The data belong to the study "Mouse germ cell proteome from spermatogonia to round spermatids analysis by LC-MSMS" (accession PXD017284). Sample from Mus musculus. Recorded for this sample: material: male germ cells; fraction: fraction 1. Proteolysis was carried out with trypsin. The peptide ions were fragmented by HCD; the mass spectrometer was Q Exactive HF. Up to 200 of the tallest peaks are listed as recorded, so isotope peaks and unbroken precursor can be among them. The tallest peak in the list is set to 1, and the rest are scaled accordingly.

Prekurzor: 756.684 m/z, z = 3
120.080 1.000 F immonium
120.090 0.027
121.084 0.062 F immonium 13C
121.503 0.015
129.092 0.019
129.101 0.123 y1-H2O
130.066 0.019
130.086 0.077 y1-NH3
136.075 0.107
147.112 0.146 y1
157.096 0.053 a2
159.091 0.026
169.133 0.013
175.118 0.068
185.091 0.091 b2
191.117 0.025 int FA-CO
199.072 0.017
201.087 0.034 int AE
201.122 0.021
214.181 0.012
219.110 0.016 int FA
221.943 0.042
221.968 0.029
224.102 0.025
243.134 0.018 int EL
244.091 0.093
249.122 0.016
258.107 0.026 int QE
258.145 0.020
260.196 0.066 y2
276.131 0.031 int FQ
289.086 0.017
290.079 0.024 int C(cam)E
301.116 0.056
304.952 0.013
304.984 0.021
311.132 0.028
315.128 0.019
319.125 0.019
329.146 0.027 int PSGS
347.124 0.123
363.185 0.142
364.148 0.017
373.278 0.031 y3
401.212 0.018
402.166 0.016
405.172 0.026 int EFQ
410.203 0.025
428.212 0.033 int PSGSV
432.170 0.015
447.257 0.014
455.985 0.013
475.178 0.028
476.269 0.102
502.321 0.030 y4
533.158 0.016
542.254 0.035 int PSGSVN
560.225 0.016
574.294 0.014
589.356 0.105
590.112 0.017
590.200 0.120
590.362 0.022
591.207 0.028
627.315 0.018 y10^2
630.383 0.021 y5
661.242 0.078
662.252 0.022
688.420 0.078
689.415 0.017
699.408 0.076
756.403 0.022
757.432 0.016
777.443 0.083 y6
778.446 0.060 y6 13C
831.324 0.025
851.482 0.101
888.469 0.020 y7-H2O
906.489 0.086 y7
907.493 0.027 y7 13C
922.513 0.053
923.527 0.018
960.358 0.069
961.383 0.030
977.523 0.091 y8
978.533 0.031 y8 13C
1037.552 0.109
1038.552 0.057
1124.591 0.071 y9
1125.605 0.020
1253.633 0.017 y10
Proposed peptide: (ac)-AAPSGSVNC(cam)EEFAEFQELLK (99%)
PTMs: acetylation on the N-terminus and carbamidomethylation on C9 | Formula: C99H150N24O35S | Theoretical neutral mass: 2267.0416 Da | Intensity explained: 51% | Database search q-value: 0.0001 | Source protein: Protein MIX23 (Mix23, Q8R3Q6) | Residues: 2-21 | Order not fixed by the main ion series: A1-A2, P3-E10